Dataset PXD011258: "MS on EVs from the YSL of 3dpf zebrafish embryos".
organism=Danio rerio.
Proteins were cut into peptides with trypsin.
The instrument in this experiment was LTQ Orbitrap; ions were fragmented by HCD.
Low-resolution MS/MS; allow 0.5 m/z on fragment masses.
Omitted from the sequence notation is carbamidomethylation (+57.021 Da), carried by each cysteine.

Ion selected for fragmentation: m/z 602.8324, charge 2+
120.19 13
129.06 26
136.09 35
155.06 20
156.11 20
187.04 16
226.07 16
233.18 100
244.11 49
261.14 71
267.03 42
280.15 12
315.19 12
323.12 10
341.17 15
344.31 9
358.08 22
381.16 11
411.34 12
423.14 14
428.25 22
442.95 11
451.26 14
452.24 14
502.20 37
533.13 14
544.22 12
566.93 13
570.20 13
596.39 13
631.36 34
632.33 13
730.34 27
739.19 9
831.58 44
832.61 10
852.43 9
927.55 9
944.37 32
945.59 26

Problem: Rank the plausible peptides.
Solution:
1) LFLTVEGSNPK (99%)

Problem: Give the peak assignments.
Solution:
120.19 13 imm(F)
129.06 26 y1-H2O
136.09 35 unassigned
155.06 20 unassigned
156.11 20 unassigned
187.04 16 unassigned
226.07 16 y2-H2O
233.18 100 a2
244.11 49 y2
261.14 71 b2
267.03 42 unassigned
280.15 12 unassigned
315.19 12 unassigned
323.12 10 unassigned
341.17 15 y3-NH3
344.31 9 unassigned
358.08 22 y3
381.16 11 unassigned
411.34 12 unassigned
423.14 14 unassigned
428.25 22 y4-NH3
442.95 11 unassigned
451.26 14 unassigned
452.24 14 unassigned
502.20 37 y5
533.13 14 unassigned
544.22 12 unassigned
566.93 13 unassigned
570.20 13 unassigned
596.39 13 unassigned
631.36 34 y6
632.33 13 y6 M+1
730.34 27 y7
739.19 9 unassigned
831.58 44 y8
832.61 10 y8 M+1
852.43 9 unassigned
927.55 9 unassigned
944.37 32 y9
945.59 26 unassigned

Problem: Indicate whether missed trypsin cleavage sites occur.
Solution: No.

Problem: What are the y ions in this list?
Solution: y2, y3, y5, y6, y7, y8 and y9.

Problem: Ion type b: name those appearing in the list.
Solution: b2.

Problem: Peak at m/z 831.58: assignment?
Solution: That's y8 at m/z 831.58, in other words the last 8 residues (TVEGSNPK), charge 1+.